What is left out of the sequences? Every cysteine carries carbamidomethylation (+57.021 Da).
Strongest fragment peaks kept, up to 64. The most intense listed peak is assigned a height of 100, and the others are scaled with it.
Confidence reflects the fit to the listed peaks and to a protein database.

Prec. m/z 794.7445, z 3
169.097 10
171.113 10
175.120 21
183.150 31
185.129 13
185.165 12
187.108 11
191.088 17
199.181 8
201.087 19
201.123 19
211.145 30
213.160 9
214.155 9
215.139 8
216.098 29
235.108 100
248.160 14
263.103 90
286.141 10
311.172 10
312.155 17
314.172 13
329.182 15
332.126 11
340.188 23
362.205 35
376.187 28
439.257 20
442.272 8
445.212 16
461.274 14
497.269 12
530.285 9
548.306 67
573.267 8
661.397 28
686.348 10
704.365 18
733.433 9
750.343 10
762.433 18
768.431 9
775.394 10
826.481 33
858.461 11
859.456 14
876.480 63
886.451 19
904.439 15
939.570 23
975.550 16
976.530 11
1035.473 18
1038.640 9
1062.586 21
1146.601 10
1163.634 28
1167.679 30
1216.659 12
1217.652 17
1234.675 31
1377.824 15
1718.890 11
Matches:
#1 DFLSQIAEMIATSVNTISVNTK | 99%
Mods: none | Chemical formula: C103H172N26O36S | Bonds covered: 17 of 21 | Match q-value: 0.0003 | From protein: histidine kinase (rcsC, A0ABY3YXY5) | Protein's organism: Streptomyces rimosus
Peaks accounted for: 235.108 a2+ | 263.103 b2+ | 548.306 y5+ | 876.480 y8+ | 362.205 y3+ | 1234.675 y12+ | 216.098 internal SQ | 376.187 b3+ | 661.397 y6+ | 1163.634 y11+ | 1062.586 y10+ | 201.087 internal AE | 201.123 internal LS | 704.365 b6+ | 762.433 y7+ | 1035.473 b9+ | 1217.652 y12-NH3+ | 445.212 b4-H2O+ | 975.550 y9+ | 329.182 internal LSQ | 904.439 b8+ | 859.456 y8-NH3+ | 248.160 y2+ | 461.274 y4+ | 185.129 internal IA | 314.172 internal IAE | 1216.659 y12-H2O+ | 332.126 internal AEM | 858.461 y8-H2O+ | 187.108 internal SV | 169.097 internal SV-H2O | 1146.601 y11-NH3+ | 311.172 internal LSQ-H2O | 686.348 b6-H2O+ | 775.394 b7+ | 530.285 y5-H2O+ | 573.267 b5-H2O+ | 215.139 internal TI

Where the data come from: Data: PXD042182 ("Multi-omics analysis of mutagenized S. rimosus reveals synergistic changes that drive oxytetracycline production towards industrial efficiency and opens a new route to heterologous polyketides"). This sample is of Streptomyces rimosus subsp. rimosus origin. Glass-bead lysis in ammonium bicarbonate, trifluoroethanol, DTT/iodoacetamide, trypsin digestion, SepPak cleanup; nanoLC C18 67 min gradient on Q Exactive Plus, data-dependent top 10 HCD; MaxQuant label-free quantification. Sample details: material: cells. Protease: trypsin. The peak lists were processed by MaxQuant, which moves fragments of known charge to their 1+ m/z.